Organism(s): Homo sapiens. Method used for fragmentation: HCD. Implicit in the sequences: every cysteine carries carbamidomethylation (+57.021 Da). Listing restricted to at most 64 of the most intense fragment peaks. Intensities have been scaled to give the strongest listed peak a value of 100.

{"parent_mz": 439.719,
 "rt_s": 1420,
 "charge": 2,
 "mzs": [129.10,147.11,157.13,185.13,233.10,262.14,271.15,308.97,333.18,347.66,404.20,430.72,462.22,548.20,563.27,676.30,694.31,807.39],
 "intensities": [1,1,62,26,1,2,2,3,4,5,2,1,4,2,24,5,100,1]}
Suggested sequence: AIMTEADK (confidence 0.99)
Chemical formula: C36H63N9O14S | Matched intensity: 97% | Protein's organism: Homo sapiens | Precursor neutral mass: 877.423 Da | Residues whose order the peaks leave open: none
Ions assigned: [(129.10, "y1-H2O"), (147.11, "y1"), (157.13, "a2"), (185.13, "b2"), (233.10, "int(MT)"), (262.14, "y2"), (333.18, "y3"), (347.66, "y6++"), (404.20, "y7++"), (430.72, "precursor-H2O++"), (462.22, "y4"), (563.27, "y5"), (676.30, "y6-H2O"), (694.31, "y6"), (807.39, "y7")]